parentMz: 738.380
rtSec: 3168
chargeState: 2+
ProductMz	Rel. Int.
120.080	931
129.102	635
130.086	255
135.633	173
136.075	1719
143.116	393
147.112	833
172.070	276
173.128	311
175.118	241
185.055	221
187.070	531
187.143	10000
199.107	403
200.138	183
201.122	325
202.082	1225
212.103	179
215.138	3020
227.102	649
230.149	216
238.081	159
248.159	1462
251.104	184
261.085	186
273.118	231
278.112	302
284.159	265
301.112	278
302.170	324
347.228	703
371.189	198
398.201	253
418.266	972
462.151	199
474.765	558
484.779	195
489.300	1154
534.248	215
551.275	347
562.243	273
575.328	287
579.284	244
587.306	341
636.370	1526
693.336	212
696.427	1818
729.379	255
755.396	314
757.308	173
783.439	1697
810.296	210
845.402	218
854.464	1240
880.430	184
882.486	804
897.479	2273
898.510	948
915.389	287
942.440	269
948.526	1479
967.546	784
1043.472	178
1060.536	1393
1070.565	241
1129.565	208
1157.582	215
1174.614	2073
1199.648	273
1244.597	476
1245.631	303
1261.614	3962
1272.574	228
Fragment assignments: {"y(1)": 147.11, "y(2)": 248.16, "y(3)": 347.23, "y(4)": 418.27, "y(5)": 489.30, "y(6)": 636.37, "y(7)": 783.44, "y(8)": 897.48, "y(9)": 1060.54, "y(11)": 1261.61, "b(2)": 215.14, "b(3)": 302.17, "y(1)-H2O": 129.10, "y(1)-NH3": 130.09, "y(2)-H2O": 230.15, "y(11)-NH3": 1244.60, "b(3)-H2O": 284.16, "b(4)-H2O": 398.20, "b(5)-NH3": 562.24, "a(2)": 187.14, "parent-H2O++": 729.38, "int(LS-CO)": 173.13, "int(LS)": 201.12, "int(SN)": 202.08, "int(NY)": 278.11, "F immonium": 120.08, "Y immonium": 136.08}
Peptide call: TLSNYNFFAAVTK, 99%
PTMs: none
Share of listed intensity explained: 65%
Bonds covered: 11 of 12
From protein: AP-1 complex subunit gamma (apg-1, Q8WQB3)
Residues: 755-767
Order taken from the database: T1-L2

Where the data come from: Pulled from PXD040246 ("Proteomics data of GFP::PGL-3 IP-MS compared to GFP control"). Organism: Caenorhabditis elegans. Sample details: material: embryos; treatment: heat stress (26 °C); extract: GFP-Trap immunoprecipitation. Proteolytic enzyme: trypsin. Fragmentation was carried out by HCD, with Orbitrap Exploris 480 as the instrument.